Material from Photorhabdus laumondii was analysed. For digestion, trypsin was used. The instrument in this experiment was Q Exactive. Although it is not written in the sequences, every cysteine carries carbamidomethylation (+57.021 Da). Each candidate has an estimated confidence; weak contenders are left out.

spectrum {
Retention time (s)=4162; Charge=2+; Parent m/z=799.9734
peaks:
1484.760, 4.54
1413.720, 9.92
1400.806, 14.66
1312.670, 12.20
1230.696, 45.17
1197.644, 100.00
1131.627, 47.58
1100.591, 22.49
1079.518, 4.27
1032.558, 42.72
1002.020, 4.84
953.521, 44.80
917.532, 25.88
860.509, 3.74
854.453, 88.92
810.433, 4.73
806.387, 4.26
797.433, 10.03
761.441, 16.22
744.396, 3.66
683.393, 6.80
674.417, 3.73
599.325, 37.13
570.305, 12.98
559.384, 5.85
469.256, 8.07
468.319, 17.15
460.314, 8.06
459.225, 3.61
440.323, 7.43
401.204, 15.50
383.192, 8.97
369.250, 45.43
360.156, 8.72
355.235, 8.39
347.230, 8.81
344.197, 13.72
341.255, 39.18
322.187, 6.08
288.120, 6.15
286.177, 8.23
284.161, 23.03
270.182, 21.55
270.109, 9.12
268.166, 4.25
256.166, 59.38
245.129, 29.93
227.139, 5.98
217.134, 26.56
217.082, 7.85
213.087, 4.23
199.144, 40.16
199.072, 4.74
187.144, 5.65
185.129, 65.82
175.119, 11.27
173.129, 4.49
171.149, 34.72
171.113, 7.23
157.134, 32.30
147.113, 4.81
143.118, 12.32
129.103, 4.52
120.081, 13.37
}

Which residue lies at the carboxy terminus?
K, lysine.

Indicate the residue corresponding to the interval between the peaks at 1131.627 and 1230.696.
The step is 99.069; valine (V) has residue mass 99.068 and matches it.

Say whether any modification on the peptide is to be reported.
None.

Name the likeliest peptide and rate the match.
VVGIVVDGVSDVLSLK
Match confidence: 0.99
Other contenders: none found

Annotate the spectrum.
y1 (147.11), y3 (347.23), y4 (460.31), y5 (559.38), y7 (761.44), y8 (860.51), y9 (917.53), y10 (1032.56), y11 (1131.63), y12 (1230.70), y14 (1400.81), b2 (199.14), b3 (256.17), b4 (369.25), b5 (468.32), y1-H2O (129.10), a2 (171.15), a4 (341.26), a5 (440.32), VGI internal (270.18)
Another precursor seems to contribute: IATDPFVGNLTFFR [z=2] - y1 (175.12), b2 (185.13), b3 (286.18), y2 (322.19), b4 (401.20), y3 (469.26), y4 (570.31), y5 (683.39), b7 (744.40), y6 (797.43), y7 (854.45), y8 (953.52), y9 (1100.59), y10 (1197.64), y11 (1312.67), y12 (1413.72), y13 (1484.76)